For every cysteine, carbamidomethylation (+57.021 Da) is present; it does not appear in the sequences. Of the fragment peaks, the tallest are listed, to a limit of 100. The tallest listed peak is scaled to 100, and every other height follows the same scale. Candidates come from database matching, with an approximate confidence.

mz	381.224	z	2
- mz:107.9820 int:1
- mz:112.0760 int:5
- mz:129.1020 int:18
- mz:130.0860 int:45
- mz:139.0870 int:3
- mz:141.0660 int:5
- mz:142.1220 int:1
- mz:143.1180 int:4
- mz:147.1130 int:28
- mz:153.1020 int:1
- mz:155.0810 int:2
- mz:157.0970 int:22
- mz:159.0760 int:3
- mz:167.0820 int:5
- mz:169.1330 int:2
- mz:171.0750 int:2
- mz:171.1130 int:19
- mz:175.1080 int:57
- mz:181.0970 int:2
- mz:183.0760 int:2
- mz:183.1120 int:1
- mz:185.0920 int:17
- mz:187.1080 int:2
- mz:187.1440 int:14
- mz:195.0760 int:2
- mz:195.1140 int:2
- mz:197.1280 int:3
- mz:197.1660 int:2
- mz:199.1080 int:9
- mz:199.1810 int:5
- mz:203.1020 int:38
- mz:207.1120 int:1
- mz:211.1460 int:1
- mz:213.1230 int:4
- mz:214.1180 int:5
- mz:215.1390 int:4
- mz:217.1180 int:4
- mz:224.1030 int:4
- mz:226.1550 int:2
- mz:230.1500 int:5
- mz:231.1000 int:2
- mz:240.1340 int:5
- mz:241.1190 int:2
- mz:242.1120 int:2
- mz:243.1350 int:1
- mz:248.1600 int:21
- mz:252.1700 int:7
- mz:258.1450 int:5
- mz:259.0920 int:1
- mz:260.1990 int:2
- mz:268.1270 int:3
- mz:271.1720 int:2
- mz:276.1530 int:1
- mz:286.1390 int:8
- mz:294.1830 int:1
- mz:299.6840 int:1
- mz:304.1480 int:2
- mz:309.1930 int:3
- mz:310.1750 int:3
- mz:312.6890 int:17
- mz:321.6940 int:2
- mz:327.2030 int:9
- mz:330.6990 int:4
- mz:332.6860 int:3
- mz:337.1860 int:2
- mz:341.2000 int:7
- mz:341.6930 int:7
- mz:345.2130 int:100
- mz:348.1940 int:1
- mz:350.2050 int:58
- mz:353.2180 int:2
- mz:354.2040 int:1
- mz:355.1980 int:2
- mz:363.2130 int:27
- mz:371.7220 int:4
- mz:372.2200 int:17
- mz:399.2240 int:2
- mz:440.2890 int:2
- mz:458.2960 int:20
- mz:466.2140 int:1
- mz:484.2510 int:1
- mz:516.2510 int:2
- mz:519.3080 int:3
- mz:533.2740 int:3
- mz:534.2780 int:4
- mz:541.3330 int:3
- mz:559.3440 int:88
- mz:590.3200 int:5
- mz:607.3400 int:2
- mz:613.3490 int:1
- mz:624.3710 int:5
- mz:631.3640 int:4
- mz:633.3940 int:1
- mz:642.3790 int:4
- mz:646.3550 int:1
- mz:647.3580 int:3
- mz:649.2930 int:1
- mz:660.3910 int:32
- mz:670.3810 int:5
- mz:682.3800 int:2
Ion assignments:
- y1 +K, 147.1130
- y2 +T, 248.1600
- y3 +P, 345.2130
- y4 +L, 458.2960
- y5 +T, 559.3440
- y6 +T, 660.3910
- y6^2, 330.6990
- b2 +TT, 203.1020
- b3 +T, 304.1480
- y1-H2O, 129.1020
- y1-NH3, 130.0860
- y2-H2O, 230.1500
- y3-H2O, 327.2030
- y4-H2O, 440.2890
- y5-H2O, 541.3330
- y5-H2O^2, 271.1720
- y6-H2O, 642.3790
- y6-H2O^2, 321.6940
- b2-H2O, 185.0920
- b3-H2O, 286.1390
- b4-H2O, 399.2240
- a2, 175.1080
- a3, 276.1530
- precursor-H2O^2, 372.2200
- internal PT-CO, 171.1130
- internal PT-H2O, 181.0970
- internal TL-CO, 187.1440
- internal TL-H2O, 197.1280
- internal PT, 199.1080
- internal TL, 215.1390
Best match: TTTLPTK (very high)
Calculated mass: 760.4331 Da; Explained intensity: 65%; Bonds covered: 6 of 6; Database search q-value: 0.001; Neutral mass: 760.433 Da

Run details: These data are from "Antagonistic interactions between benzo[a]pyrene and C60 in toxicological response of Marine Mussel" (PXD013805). Sample origin: Mytilus galloprovincialis. Marine mussels were exposed for 3 days to benzo[a]pyrene, fullerene (nC60) or mixtures of benzo[a]pyrene with 1 mg/L nC60, against a DMSO vehicle control, to study the interaction of the two contaminants. Label-free shotgun proteomics of digestive gland tissue (3 pooled mussels per replicate) was used alongside DNA damage biomarkers and chemical uptake measurements. Recorded for this sample: material: digestive gland. Protease used: trypsin. Note that the instrument was LTQ Orbitrap Velos.